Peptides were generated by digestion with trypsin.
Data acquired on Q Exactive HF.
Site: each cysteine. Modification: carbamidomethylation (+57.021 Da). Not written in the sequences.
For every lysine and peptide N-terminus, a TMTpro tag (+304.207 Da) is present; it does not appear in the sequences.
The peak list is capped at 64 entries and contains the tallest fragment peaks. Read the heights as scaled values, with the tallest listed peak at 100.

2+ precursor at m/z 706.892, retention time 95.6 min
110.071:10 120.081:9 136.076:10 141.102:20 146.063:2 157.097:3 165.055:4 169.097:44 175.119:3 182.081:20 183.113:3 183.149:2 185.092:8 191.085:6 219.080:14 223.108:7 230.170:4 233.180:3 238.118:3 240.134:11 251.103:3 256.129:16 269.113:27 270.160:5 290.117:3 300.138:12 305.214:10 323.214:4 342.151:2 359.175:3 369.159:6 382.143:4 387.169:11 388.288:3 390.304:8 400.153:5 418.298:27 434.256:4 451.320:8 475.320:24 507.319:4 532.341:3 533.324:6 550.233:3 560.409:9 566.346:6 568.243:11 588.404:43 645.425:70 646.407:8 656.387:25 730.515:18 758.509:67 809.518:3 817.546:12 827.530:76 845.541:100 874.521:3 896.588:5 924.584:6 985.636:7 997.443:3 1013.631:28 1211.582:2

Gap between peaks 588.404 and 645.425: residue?
Observed 57.021, residue mass 57.021, matched to glycine (G).

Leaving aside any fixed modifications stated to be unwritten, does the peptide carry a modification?
No reportable modification.

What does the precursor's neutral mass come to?
The expression (m/z − 1.00728) × 2 evaluates to 1411.769 Da.

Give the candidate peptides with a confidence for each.
* IGIGLSPAMSY [confident]

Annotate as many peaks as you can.
136.076 [imm(Y)], 141.102 [int PA-CO], 157.097 [int SP-CO], 169.097 [int PA], 182.081 [y1], 185.092 [int SP], 191.085 [int MS-CO], 219.080 [int MS], 238.118 [int SPA-H2O], 251.103 [y2-H2O], 256.129 [int SPA], 269.113 [y2], 290.117 [int AMS], 300.138 [int PAM], 305.214 [intact tag], 382.143 [y3-H2O], 387.169 [int SPAM], 390.304 [a1], 400.153 [y3], 418.298 [b1], 475.320 [b2], 550.233 [y5-H2O], 560.409 [a3], 568.243 [y5], 588.404 [b3], 645.425 [b4], 730.515 [a5], 758.509 [b5], 817.546 [a6], 827.530 [b6-H2O], 845.541 [b6], 924.584 [b7-H2O], 985.636 [a8], 1013.631 [b8]

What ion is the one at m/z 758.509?
It is b5 at m/z 758.509: the first 5 residues (IGIGL), charge 1+.

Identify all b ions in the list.
b1, b2, b3, b4, b5, b6 and b8.

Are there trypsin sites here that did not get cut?
No.

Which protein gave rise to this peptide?
Metabotropic glutamate receptor 5 (Grm5, P31424), residues 648 to 658.